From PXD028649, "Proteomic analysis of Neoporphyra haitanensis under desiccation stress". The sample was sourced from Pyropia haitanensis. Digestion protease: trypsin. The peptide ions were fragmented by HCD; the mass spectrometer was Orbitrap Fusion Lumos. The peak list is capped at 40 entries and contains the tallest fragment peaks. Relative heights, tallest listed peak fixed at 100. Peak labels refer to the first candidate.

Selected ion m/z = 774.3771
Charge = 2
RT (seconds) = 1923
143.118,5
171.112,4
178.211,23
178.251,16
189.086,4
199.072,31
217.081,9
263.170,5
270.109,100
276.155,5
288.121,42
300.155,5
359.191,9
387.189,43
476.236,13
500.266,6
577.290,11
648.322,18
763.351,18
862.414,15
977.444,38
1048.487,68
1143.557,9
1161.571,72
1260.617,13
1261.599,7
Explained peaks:
- y2 +EK, 276.155
- y4 +AE, 476.236
- y5 +T, 577.290
- y6 +A, 648.322
- y7 +D, 763.351
- y8 +V, 862.414
- y9 +D, 977.444
- y10 +A, 1048.487
- y11 +L, 1161.571
- y12 +V, 1260.617
- b2 +DT, 217.081
- b3 +A, 288.121
- b4 +V, 387.189
- b5 +L, 500.266
- b12, 1143.557
- b2-H2O, 199.072
- b3-H2O, 270.109
- a2, 189.086
- a4, 359.191
- AV-CO internal, 143.118
- AV internal, 171.112
- LAD internal, 300.155
Top candidate: DTAVLADVDATAEEK
Probability correct: 0.99
Formula: C64H106N16O28; Error: +2.2 ppm; Backbone bonds with an ion: 12 of 14; Source protein: Uncharacterized protein (I4F81_003466, A0ACC3BSA1); Protein positions: 703-717; Stretches of unproven order: D1-T2, E14-K15